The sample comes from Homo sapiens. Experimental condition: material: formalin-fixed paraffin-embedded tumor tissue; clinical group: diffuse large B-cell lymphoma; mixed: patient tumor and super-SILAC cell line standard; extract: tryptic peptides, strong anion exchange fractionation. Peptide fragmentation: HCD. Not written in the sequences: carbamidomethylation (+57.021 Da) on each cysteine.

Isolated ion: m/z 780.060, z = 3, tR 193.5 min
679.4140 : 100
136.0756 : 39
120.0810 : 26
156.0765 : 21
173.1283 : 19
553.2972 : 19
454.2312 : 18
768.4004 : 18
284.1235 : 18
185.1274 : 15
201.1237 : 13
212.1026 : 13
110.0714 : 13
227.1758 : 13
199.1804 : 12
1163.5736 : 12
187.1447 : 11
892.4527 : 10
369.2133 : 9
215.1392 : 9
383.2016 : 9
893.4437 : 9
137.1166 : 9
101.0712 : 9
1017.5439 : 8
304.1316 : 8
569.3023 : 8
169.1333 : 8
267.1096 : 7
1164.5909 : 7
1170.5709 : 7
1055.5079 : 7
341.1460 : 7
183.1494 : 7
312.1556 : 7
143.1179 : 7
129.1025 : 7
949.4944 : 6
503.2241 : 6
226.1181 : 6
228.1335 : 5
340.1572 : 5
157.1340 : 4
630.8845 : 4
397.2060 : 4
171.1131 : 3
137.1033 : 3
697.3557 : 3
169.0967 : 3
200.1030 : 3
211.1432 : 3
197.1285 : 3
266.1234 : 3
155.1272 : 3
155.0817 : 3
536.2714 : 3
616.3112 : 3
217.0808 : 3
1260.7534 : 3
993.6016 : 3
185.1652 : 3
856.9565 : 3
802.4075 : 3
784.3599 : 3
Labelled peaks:
- 101.0712: imm(Q)
- 110.0714: imm(H)
- 136.0756: imm(Y)
- 156.0765: y1
- 212.1026: b2
- 266.1234: y2-H2O
- 267.1096: y2-NH3
- 341.1460: b3
- 383.2016: y3
- 454.2312: b4
- 503.2241: int(PQNY)
- 536.2714: b5-NH3
- 553.2972: b5
- 569.3023: y5
- 616.3112: int(PQNYI)
- 697.3557: y6
- 768.4004: y7
- 892.4527: b8
- 893.4437: y16^2
- 1055.5079: b9
- 1170.5709: y11
Sequences that fit:
1) NPELVPQNYISDSLAQSVVQH (0.99)
Modifications: none
Explained intensity: 37%